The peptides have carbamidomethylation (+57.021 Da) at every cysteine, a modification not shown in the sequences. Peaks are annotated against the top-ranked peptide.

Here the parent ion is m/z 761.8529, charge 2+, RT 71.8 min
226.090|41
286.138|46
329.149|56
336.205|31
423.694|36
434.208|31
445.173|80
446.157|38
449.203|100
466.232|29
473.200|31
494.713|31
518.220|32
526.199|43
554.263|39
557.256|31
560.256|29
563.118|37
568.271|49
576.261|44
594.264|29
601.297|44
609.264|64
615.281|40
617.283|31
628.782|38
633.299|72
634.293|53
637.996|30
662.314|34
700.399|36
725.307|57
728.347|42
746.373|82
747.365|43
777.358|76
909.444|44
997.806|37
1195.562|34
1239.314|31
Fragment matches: 449.203 is internal YGLD | 746.373 is b7 | 445.173 is b4-H2O | 777.358 is y6 | 633.299 is b6 | 329.149 is y2 | 286.138 is internal GLD | 909.444 is b8 | 576.261 is b5 | 728.347 is b7-H2O | 615.281 is b6-H2O | 557.256 is y4
Likeliest peptide: YDPSIGIYGLDFY, 99%
Mods: none
Bonds covered: 6 of 12
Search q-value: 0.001
From protein: Large ribosomal subunit protein uL5 (RPL11, P62913)
Species: Homo sapiens
Observed mass: 1521.691 Da
Termini: one end was not made by the enzyme
Stretches of unproven order: Y1-I5, L10-D11, F12-Y13

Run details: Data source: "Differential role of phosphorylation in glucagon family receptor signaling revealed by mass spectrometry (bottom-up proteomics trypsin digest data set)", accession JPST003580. The sample originates from Homo sapiens. Experimental condition: strain: FreeStyle 293-F; material: cells; treatment: biotinylated GCGR antagonist; dose: 1 µM; time: 10 min. Enzyme: trypsin.